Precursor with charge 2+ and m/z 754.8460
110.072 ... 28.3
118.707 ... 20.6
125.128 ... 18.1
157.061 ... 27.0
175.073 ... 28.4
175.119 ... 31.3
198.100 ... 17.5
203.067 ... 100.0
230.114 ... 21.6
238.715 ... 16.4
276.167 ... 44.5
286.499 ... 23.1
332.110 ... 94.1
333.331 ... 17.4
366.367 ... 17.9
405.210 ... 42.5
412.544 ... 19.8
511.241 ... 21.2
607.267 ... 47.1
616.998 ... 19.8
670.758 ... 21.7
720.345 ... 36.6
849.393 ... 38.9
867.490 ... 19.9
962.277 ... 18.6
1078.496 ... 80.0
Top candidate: SDEVTQEISDETR - 99%
Theoretical neutral mass: 1507.6638 Da
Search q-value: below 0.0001
Protein match: Mitogen-activated protein kinase kinase kinase kinase 5 (MAP4K5, Q9Y4K4)
Location: 797-809
Taxon: Homo sapiens
Order taken from the database: S1-D2, T5-Q6, S9-D10
Fragment matches: a2 175.073, y1 175.119, b2 203.067, int(TQ) 230.114, y2 276.167, b3 332.110, y3 405.210, y5 607.267, y6 720.345, y7 849.393, y9 1078.496

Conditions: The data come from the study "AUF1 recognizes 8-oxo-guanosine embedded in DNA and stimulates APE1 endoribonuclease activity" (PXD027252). The sample was sourced from Homo sapiens. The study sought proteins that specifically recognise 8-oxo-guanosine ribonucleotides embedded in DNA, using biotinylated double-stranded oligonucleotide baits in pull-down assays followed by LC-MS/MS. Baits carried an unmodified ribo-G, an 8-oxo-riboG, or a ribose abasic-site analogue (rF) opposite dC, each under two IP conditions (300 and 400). Digested with trypsin. Instrument: Q Exactive (fragmentation by HCD).